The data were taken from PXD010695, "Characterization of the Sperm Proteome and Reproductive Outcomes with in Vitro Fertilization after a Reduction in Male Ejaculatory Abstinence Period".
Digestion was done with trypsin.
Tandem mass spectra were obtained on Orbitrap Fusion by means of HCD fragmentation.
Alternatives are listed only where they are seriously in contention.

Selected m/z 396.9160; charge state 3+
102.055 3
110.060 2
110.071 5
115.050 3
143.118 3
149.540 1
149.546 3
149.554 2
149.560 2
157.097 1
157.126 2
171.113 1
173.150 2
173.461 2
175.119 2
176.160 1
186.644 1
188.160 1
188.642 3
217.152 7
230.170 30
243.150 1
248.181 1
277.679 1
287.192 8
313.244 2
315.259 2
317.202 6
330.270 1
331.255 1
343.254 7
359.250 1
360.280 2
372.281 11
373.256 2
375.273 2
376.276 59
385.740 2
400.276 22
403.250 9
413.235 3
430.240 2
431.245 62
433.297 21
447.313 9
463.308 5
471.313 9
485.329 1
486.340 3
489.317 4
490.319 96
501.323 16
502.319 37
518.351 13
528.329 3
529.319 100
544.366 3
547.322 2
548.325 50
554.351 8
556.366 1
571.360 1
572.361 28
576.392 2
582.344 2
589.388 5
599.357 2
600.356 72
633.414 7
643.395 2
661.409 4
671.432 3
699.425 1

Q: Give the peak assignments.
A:
102.055: imm. E
115.050: internal GG
143.118: internal AV-CO
157.097: internal VG
171.113: internal AV
188.642: y1^2
217.152: y2^2
230.170: whole tag
287.192: b1
359.250: y1-NH3
372.281: a2
376.276: y1
400.276: b2
433.297: y2
490.319: y3
501.323: a3
529.319: b3
572.361: y4-NH3
582.344: b4-H2O
589.388: y4
600.356: b4
643.395: y5-NH3
671.432: a5
699.425: b5

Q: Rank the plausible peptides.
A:
- [TMT6plex]-GIEAVGGK[TMT6plex] (confidence 99%)